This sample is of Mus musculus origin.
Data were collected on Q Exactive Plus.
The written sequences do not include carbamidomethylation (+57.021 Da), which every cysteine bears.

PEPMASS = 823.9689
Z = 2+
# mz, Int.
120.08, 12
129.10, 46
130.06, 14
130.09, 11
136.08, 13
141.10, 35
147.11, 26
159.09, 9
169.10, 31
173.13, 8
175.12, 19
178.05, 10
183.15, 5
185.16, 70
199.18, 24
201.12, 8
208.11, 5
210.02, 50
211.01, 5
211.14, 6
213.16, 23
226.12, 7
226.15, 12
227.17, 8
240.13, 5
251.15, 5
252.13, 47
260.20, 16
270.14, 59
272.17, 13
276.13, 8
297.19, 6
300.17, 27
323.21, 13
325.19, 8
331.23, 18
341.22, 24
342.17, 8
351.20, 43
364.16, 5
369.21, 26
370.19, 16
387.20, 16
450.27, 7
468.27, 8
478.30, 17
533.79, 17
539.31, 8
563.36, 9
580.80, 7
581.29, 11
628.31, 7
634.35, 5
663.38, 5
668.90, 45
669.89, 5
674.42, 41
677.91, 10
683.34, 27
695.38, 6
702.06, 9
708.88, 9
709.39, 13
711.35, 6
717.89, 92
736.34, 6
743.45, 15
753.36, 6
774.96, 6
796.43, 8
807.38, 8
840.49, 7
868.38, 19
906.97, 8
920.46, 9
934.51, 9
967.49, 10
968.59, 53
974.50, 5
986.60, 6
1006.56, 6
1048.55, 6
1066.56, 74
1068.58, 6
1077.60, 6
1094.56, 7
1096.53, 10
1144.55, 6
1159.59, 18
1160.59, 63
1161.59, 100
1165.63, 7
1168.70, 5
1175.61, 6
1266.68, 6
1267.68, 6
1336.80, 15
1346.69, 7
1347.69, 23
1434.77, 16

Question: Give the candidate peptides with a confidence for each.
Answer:
1) VIPATVPKS[Phospho]PVFALK - firm

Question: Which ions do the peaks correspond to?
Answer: 120.08: immonium F | 129.10: y1-H2O | 130.09: y1-NH3 | 147.11: y1 | 185.16: a2 | 213.16: b2 | 252.13: int PAT-H2O | 260.20: y2 | 270.14: int PAT | 331.23: y3 | 369.21: int PATV | 478.30: y4 | 533.79: y9²⁺ | 563.36: b6-H2O | 668.90: y13-H3PO4²⁺ | 674.42: y6 | 708.88: y13-H2O²⁺ | 709.39: y13-H2O²⁺ 13C | 717.89: y13²⁺ | 736.34: int PKS[Phospho]PVF | 743.45: y7-H3PO4 | 968.59: y9-H3PO4 | 1048.55: y9-H2O | 1066.56: y9 | 1165.63: y10 | 1168.70: y11-H3PO4 | 1266.68: y11 | 1267.68: y11 13C | 1336.80: y13-H3PO4 | 1434.77: y13

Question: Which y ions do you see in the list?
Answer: y1, y2, y3, y4, y6, y9, y10, y11 and y13.

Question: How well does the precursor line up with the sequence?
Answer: With a calculated m/z of 823.9677, the error comes to +1.5 ppm.

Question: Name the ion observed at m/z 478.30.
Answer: m/z 478.30 is assigned as y4, that is, the last 4 residues (FALK), charge 1+.

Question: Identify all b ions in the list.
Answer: b2.